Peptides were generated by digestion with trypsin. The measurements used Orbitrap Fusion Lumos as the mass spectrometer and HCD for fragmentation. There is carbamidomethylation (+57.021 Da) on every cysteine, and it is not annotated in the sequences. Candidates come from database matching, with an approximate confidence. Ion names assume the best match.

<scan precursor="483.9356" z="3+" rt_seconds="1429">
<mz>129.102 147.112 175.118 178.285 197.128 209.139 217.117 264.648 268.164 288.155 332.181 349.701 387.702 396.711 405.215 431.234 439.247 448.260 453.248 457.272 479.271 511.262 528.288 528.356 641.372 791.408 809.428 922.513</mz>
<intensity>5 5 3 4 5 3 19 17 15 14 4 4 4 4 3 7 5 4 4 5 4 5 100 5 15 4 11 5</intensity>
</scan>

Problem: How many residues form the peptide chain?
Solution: The peptide is 11 residues long.

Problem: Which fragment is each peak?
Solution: 175.12 y1; 431.23 y3; 528.29 y4; 264.65 y4(2+); 641.37 y5; 479.27 b3; 809.43 b6; 405.22 b6(2+); 922.51 b7; 511.26 y4-17; 332.18 b5-18(2+); 791.41 b6-18; 453.25 b7-17(2+); 209.14 a2

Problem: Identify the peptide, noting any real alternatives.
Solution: HVK[GG]TTQLPQQR
Probability correct: 99%
Lower-ranked matches: n/a

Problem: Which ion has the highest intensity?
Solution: m/z 528.288, ion y4, the last 4 residues (PQQR), charge 1+.

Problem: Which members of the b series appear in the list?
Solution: b3, b6 and b7.

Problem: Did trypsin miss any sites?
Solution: None present.

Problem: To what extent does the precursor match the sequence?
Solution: Theoretical m/z 483.9355; mass error +0.1 ppm.